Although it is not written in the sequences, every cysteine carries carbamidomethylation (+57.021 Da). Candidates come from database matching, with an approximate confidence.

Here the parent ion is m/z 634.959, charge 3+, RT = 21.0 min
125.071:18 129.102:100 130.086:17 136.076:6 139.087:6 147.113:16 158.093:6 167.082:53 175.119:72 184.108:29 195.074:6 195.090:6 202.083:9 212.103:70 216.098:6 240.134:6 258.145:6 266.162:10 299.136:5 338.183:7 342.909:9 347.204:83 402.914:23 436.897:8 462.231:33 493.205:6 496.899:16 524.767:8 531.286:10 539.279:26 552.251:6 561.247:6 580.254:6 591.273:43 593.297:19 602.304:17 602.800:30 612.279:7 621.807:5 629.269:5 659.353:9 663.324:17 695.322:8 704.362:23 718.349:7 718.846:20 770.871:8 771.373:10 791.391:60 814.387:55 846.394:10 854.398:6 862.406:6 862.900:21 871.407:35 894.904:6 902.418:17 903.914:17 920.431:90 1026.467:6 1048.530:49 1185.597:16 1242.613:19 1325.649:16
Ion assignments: y1 = 175.12, y3 = 347.20, y4 = 462.23, y5 = 591.27, y6 = 704.36, y7 = 791.39, y8 = 920.43, y9 = 1048.53, y9 2+ = 524.77, y10 = 1185.60, y10 2+ = 593.30, y11 = 1242.61, y11 2+ = 621.81, y12 2+ = 695.32, y15 2+ = 846.39, b2 = 212.10, b3 = 299.14, y1-NH3 = 158.09, y8-H2O = 902.42, y12-CH4SO = 1325.65, y12-CH4SO 2+ = 663.32, y15-CH4SO 2+ = 814.39, b2-NH3 = 195.07, a2 = 184.11, int(GH) = 195.09, int(NS) = 202.08, int(SQ) = 216.10, int(KE-H2O) = 240.13, int(KE) = 258.15, int(HK) = 266.16
Match: PNSSQM(ox)GHKESIEDTAR
P(correct): 99%
Molecular formula: C75H123N25O31S | Theoretical neutral mass: 1901.8538 Da | Backbone bonds with an ion: 13 of 16 | Observed mass: 1901.855 Da

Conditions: The sample is from Treponema denticola ATCC 35405. Sample conditions: strain: ATCC 35405. Protein cleavage by trypsin. The instrument in this experiment was Q Exactive.